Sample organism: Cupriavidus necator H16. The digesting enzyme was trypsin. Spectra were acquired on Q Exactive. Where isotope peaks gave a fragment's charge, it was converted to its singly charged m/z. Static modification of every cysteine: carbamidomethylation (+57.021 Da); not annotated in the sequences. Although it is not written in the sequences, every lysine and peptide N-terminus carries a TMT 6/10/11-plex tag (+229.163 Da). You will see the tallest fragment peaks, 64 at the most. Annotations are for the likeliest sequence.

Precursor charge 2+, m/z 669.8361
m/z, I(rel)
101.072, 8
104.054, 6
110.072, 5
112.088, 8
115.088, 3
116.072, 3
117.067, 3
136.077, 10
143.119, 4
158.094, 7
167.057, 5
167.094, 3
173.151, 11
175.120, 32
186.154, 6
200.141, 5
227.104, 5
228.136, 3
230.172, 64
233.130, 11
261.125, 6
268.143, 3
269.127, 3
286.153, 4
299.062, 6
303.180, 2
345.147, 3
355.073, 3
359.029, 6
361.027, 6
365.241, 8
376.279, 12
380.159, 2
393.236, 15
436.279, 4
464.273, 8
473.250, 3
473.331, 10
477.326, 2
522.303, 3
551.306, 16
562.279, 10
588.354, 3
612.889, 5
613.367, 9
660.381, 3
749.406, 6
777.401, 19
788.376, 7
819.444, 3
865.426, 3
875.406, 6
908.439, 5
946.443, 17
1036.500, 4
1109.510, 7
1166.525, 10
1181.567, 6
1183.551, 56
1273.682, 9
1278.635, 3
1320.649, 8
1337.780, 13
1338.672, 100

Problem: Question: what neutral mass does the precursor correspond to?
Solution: The expression (m/z − 1.00728) × 2 evaluates to 1337.658 Da.

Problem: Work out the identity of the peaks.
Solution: immonium Q (101.072) | immonium M (104.054) | immonium R-NH3 (112.088) | immonium Y (136.077) | y1-NH3 (158.094) | y1 (175.120) | whole tag (230.172) | y2-NH3 (286.153) | y2 (303.180) | a1 (365.241) | b1 (393.236) | a2 (436.279) | b2 (464.273) | b3 (551.306) | y4 (562.279) | a5 (749.406) | b5 (777.401) | y6 (788.376) | y7 (875.406) | b6 (908.439) | y8 (946.443) | b7 (1036.500) | parent (1338.672)

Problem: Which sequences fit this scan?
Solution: {"YASPEMQQR": "very strong, 99%"}

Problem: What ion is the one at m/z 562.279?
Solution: m/z 562.279 is assigned as y4, that is, the last 4 residues (MQQR), charge 1+.

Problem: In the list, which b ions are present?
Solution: b1, b2, b3, b5, b6 and b7.

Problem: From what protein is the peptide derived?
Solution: Acyl-CoA dehydrogenase (H16_B0676, Q0K3F1), residues 104 to 112.

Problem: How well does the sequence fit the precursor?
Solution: m/z calculated: 669.8373. Resulting error: -1.8 ppm.